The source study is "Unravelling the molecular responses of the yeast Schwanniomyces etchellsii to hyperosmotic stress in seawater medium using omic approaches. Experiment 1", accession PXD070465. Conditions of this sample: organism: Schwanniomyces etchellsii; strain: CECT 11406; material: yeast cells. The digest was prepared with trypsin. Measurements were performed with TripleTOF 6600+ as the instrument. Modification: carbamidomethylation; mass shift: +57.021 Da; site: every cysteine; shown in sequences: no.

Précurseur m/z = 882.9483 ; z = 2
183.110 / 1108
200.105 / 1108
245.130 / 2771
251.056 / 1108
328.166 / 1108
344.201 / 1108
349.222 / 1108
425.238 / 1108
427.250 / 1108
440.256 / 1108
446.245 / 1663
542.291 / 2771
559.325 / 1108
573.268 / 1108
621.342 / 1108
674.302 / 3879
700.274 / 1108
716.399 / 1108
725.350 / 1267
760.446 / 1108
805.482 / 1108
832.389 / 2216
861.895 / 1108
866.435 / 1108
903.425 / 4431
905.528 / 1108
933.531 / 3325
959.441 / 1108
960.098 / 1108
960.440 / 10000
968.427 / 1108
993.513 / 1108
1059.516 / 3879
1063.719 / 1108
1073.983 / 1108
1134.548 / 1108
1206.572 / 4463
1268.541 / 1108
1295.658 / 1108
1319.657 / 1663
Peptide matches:
1. LAFNLFVGASAGPEESR: probable, 90%
Formula: C79H121N21O25 | Calculated monoisotopic mass: 1763.8842 Da | Intensity explained: 59% | Cleavages seen: 7 of 16 | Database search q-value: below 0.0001 | Residues the ladder does not order: L1-N4, S10-A11, G12-R17
Identified fragments: 674.302 (y6), 832.389 (y8), 903.425 (y9), 960.440 (y10), 1059.516 (y11), 1206.572 (y12), 1319.657 (y13), 446.245 (b4), 559.325 (b5), 933.531 (b9), 245.130 (y2-17), 542.291 (b5-17), 905.528 (a9)